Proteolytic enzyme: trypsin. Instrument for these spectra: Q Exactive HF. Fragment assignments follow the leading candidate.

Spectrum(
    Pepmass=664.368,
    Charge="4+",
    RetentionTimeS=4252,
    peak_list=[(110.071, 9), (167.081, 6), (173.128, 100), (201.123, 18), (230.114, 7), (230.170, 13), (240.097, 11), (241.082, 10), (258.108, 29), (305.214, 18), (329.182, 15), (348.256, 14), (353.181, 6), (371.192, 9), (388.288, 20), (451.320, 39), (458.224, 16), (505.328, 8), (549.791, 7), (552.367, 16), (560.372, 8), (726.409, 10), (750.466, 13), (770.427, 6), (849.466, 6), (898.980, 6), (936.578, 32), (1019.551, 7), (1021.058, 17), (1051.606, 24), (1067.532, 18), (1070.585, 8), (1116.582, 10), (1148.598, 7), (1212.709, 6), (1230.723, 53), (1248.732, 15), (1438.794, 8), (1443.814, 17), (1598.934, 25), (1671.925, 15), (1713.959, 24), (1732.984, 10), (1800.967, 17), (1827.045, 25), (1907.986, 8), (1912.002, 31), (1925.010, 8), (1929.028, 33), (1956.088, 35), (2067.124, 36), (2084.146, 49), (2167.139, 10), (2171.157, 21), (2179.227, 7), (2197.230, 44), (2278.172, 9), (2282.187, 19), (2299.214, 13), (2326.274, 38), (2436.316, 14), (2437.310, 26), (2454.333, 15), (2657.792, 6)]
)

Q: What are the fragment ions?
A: y1 +K[TMTpro] (451.320) | y5 (936.578) | y6 +D (1051.606) | y8 +K[TMTpro]D (1598.934) | y9 +D (1713.959) | y10 +L (1827.045) | y11 +E (1956.088) | y12 +Q (2084.146) | y13 +I (2197.230) | y14 +E (2326.274) | y15 +Q (2454.333) | b2 +SI (201.123) | b3 +Q (329.182) | b4 +E (458.224) | y12-NH3 (2067.124) | y13-H2O (2179.227) | y15-H2O (2436.316) | y15-NH3 (2437.310) | a2 (173.128) | internal-QE-CO (230.114) | internal-QE-H2O (240.097) | internal-QE (258.108) | internal-IQE-H2O (353.181) | internal-IQE (371.192) | cleaved tag (305.214)

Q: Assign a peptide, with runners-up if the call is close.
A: SIQEIQELDK[TMTpro]DDESLRK[TMTpro]
Certainty: very high
Also possible: nothing close